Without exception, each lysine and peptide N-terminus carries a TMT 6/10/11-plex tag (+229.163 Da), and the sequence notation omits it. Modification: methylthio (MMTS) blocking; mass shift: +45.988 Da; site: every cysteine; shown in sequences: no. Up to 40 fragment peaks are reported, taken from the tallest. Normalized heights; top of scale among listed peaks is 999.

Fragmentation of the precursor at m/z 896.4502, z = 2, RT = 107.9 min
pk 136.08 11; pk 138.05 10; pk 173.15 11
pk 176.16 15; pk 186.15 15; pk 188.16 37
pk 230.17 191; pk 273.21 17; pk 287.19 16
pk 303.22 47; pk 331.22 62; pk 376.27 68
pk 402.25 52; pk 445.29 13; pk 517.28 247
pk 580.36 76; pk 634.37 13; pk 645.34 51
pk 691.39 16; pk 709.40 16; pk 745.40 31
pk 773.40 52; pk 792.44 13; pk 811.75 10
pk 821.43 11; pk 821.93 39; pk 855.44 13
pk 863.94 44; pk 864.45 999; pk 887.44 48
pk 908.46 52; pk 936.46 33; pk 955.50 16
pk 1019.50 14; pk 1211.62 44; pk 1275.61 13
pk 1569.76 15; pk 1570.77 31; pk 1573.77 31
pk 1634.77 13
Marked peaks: 136.08 [imm Y], 230.17 [intact tag], 303.22 [a1], 331.22 [b1], 376.27 [y1], 402.25 [b2], 517.28 [b3], 580.36 [y3], 645.34 [b4], 691.39 [y4-H2O], 709.40 [y4], 745.40 [a5], 773.40 [b5], 792.44 [y5-CH4SO], 864.45 [precursor-CH4SO^2+], 887.44 [precursor-H2O^2+], 908.46 [a6], 936.46 [b6], 955.50 [y6-CH4SO], 1019.50 [y6], 1211.62 [y8-CH4SO], 1275.61 [y8]
Peptide: TADQQYM[+15.9949]EGFK (confident, 99%)
Chemical formula: C73[13C]8H124N16[15N]2O25S | Share of listed intensity explained: 86% | Bond coverage: 9 of 10 | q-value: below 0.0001 | Source protein: Hsp90 co-chaperone Cdc37 (Cdc37, Q63692) | Residues: 244-254 | Taxon: Rattus norvegicus | Observed mass: 1790.886 Da

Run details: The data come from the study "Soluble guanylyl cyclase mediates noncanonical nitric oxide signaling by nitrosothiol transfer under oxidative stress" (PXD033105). The study covers Mus musculus and Rattus norvegicus. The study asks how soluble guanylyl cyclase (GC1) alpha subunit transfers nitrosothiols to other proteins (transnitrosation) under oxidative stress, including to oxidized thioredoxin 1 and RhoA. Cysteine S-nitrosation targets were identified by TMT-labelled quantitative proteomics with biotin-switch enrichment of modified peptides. Proteins were digested with trypsin. MS/MS acquired on Q Exactive HF.